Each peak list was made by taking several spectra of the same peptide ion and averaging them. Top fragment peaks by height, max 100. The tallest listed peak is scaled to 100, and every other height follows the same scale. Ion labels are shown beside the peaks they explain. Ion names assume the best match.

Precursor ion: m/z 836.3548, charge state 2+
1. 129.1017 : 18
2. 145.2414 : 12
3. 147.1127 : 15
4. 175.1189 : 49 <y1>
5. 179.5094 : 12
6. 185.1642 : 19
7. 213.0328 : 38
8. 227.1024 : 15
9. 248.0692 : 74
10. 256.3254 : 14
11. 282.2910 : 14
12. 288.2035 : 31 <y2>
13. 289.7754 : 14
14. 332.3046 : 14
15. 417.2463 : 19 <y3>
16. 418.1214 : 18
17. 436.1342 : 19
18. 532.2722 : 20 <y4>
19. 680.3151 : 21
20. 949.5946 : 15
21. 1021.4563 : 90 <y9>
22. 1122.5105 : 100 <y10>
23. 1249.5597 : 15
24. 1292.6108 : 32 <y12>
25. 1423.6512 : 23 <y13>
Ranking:
  SC(cm)MGLTGC(cm)GTIDELR - 0.99
PTMs: carboxymethylation on C2 and carboxymethylation on C8
Monoisotopic mass: 1670.6950 Da
Protein's organism: Escherichia coli

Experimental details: Biological source: Escherichia coli. Fragmentation by HCD.